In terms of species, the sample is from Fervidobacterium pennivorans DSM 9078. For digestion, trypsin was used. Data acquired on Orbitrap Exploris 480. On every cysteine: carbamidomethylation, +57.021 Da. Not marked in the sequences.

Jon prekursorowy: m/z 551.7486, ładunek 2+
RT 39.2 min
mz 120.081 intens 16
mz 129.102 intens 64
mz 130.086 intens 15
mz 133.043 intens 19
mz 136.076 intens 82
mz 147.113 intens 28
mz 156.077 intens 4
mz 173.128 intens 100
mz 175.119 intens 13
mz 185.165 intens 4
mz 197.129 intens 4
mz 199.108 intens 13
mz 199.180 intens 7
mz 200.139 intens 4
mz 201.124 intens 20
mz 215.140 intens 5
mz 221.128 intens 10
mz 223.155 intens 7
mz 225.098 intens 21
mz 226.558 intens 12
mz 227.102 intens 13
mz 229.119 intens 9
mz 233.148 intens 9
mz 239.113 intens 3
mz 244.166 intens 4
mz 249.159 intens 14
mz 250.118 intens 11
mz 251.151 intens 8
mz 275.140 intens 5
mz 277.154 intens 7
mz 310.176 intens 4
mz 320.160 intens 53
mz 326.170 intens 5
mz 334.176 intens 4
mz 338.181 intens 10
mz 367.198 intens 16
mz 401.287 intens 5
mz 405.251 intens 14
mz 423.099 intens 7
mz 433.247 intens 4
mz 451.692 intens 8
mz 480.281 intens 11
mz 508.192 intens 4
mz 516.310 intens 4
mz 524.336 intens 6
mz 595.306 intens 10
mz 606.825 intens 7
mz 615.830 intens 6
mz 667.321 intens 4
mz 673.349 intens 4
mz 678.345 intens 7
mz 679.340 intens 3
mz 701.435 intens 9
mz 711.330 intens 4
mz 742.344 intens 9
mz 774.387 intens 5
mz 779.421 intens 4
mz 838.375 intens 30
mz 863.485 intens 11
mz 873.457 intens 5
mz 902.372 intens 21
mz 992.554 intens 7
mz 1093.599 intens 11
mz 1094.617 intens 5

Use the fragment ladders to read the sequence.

A neutral mass of 1101.483 Da follows from the precursor at m/z 551.7486 with charge 2+.

y-ion ladder, read starting at the C-terminus, from H2O plus a proton (19.018):
y1 147.113: +128.095 = K
y2 310.176: +163.063 = Y
y3 367.198: +57.022 = G
y4 480.281: +113.083 = L/I
y5 595.306: +115.025 = D
y6 742.344: +147.038 = M(+15.99)
y7 902.372: +160.028 = C(+57.02)
Last y ion to whole peptide (MH+): 200.12 = a gap that could be L/I + S, or T + V

b ions read from the N-terminal end; the starting point is a proton (1.007):
b2 201.124: +200.117 = a gap that could be L/I + S, or T + V
b4 508.192: +307.068 = a gap that could be C(+57.02) + M(+15.99)

Putting the steps together: [200.117 Da]CM(ox)DLGYK. This is not a full sequence. Mass does not tell L from I, so L stands for either.

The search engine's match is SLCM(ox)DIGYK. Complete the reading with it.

200.117 Da is SL, whose residues add up to 200.116.
The peptide's calculated mass is 1101.483 Da.

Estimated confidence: 0.99
Labelled peaks: y1 at 147.113, y2 at 310.176, y3 at 367.198, y4 at 480.281, y5 at 595.306, y6 at 742.344, y7 at 902.372, y7^2 at 451.692, b2 at 201.124, b4 at 508.192, y1-H2O at 129.102, y1-NH3 at 130.086, y6-CH4SO at 678.345, y7-CH4SO at 838.375, a2 at 173.128, int(IGY) at 334.176, int(CM(ox)D) at 423.099, Imm-C(cam) at 133.043, Imm-Y at 136.076